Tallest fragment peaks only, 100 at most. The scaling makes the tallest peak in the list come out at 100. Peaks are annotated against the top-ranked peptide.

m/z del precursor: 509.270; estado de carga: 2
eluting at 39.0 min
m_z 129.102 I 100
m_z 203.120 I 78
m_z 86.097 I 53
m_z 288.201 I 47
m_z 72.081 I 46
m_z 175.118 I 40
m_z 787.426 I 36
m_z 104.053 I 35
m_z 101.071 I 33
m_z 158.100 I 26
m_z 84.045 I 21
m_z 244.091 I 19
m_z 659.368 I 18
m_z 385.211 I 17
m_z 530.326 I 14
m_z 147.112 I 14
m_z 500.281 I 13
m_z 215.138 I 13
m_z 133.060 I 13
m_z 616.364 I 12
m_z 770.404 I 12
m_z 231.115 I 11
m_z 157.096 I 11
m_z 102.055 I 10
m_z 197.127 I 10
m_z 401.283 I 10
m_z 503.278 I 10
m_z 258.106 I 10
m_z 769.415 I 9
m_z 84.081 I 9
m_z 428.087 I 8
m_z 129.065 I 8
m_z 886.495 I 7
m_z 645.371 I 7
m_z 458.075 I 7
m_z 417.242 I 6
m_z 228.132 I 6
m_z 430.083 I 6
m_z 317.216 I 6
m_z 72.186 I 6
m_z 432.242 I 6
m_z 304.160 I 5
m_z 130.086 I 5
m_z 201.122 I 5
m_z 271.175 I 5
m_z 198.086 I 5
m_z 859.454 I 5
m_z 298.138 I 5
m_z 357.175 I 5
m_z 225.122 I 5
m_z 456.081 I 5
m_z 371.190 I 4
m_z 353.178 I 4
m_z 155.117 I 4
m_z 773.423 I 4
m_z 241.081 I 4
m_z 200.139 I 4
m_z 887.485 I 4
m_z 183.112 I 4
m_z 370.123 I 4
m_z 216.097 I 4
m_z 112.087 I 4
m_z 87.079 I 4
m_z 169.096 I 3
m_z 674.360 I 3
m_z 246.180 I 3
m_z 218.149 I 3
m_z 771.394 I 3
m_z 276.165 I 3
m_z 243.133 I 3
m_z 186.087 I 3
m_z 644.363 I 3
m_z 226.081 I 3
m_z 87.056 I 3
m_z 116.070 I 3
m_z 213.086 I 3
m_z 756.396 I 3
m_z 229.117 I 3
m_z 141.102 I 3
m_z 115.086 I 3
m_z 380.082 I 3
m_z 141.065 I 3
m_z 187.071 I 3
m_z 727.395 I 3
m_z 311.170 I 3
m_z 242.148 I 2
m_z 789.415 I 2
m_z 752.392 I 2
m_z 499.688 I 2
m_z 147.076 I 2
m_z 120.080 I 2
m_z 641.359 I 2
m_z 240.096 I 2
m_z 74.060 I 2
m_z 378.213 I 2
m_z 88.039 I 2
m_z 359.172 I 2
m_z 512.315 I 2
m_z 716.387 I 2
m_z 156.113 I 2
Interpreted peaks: 175.118 -> y1 +R, 288.201 -> y2 +L, 401.283 -> y3 +L, 530.326 -> y4 +E, 659.368 -> y5 +E, 787.426 -> y6 +Q, 886.495 -> y7 +V, 231.115 -> b2 +MV, 359.172 -> b3 +Q, 271.175 -> y2-NH3, 512.315 -> y4-H2O, 641.359 -> y5-H2O, 769.415 -> y6-H2O, 770.404 -> y6-NH3, 385.211 -> y6-H2O^2, 203.120 -> a2, 200.139 -> internal VQ-CO, 215.138 -> internal EL-CO, 225.122 -> internal EL-H2O, 228.132 -> internal VQ, 240.096 -> internal QE-H2O, 243.133 -> internal EL, 258.106 -> internal QE, 357.175 -> internal VQE, 72.081 -> Imm-V, 84.045 -> Imm-E-H2O, 86.097 -> Imm-L/I, 101.071 -> Imm-Q, 102.055 -> Imm-E, 104.053 -> Imm-M, 112.087 -> Imm-R-NH3
Shortlist:
1. MVQEELLR: 0.99
Calculated mass: 1016.5325 Da
Bonds covered: 7 of 7
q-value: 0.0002
Source protein: Ribonuclease VapC (vapC, A0A0K2GGQ0)
Position in protein: 55-62
Species: Nitrospira moscoviensis
Precursor neutral mass: 1016.525 Da

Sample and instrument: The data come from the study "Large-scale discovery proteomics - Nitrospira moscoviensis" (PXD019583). The sample under study is from Nitrospira moscoviensis. Experimental condition: run type: fraction series; strain: M-1; genome: NZ_CP011801.1; material: cells; medium: NOB mineral salts medium with nitrite; setting: membrane bioreactor, steady state; extract: soluble protein fraction, high pH reversed-phase fractionated; fraction: high pH fraction 2. Protein digestion was performed with trypsin. The measurements were made on Q Exactive.